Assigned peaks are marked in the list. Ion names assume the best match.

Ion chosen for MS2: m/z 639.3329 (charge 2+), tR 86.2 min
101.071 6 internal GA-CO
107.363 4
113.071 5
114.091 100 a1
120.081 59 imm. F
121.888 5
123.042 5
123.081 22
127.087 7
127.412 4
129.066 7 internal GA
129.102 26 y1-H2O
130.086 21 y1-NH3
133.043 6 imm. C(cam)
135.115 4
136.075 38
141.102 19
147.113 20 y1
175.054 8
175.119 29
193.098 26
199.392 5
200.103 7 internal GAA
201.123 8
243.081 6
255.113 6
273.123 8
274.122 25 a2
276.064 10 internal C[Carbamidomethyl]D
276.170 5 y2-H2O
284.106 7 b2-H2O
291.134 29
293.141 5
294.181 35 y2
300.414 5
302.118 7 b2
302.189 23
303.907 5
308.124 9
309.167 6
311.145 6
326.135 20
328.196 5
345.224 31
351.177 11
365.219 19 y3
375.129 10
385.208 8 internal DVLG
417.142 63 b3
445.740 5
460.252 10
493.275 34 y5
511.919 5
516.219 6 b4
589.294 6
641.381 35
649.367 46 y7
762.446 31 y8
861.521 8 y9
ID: [Acetyl]-VC[Carbamidomethyl]DVLGVGAAFK [probable]
Molecular formula: C57H92N14O17S | Monoisotopic mass: 1276.6486 Da | Error: +2.1 ppm | Intensity explained: 56% | Cleavages seen: 8 of 11 | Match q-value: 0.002 | Protein match: Uncharacterized protein (PHATRDRAFT_50236, B7GDE6) | Residues: 201-212 | Protein's organism: Phaeodactylum tricornutum

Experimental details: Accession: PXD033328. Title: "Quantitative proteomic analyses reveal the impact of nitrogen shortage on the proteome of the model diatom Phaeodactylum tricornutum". The biological source of the sample is Phaeodactylum tricornutum. 20 µg protein stacked in NuPAGE gel, in-gel trypsin digestion, tip-based strong cation exchange into 4 fractions, C18 desalting; nanoLC (Reprosil C18, 140 min gradient) on Q Exactive HF, data-dependent MS/MS. The proteins were cleaved with trypsin. Fragment spectra were generated by HCD and measured on Q Exactive HF.